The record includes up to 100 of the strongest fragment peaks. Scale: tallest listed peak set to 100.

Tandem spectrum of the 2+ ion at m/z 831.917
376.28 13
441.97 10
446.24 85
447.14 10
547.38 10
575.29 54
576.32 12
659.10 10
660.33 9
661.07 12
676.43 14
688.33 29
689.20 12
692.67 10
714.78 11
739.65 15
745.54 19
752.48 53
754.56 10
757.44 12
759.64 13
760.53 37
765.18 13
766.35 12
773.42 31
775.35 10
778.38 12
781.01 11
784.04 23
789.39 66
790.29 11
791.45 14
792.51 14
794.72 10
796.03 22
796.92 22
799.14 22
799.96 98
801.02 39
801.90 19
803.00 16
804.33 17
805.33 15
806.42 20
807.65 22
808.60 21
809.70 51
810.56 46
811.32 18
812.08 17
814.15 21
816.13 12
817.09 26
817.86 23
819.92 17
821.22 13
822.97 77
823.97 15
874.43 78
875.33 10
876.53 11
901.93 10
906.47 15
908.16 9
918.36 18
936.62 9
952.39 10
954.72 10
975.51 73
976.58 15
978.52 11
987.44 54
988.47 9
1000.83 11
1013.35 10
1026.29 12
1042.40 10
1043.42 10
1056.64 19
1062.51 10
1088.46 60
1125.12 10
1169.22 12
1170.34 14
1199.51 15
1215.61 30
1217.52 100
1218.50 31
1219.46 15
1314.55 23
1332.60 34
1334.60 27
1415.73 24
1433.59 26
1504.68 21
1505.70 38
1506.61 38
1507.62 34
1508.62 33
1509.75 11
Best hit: [TMT6plex]-TDEIGEIC[Nethylmaleimide]VSSR - 0.99
Molecular formula: C66[13C]4H116N17[15N]O26S
Calculated mass: 1661.8133 Da
Share of listed intensity explained: 38%
Bond coverage: 8 of 11
Observed mass: 1661.819 Da
Interpreted peaks:
1217.52,y10
446.24,b2
874.43,b6
822.97,precursor-H2O 2+
975.51,y8
789.39,y6
1088.46,y9
575.29,b3
987.44,b7
1332.60,y11
1218.50,y10 isotope
1215.61,b8
688.33,b4
1314.55,b9 or y11-H2O
918.36,y7
976.58,y8 isotope
676.43,y5
576.32,b3 isotope
689.20,b4 isotope
790.29,y6 isotope
547.38,a3
447.14,b2 isotope
875.33,b6 isotope
988.47,b7 isotope

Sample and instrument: The analysed material came from Mus musculus. Cleaved with trypsin. Acquired on LTQ Orbitrap Velos with CID. Expect fragment mass errors of up to 0.5 m/z.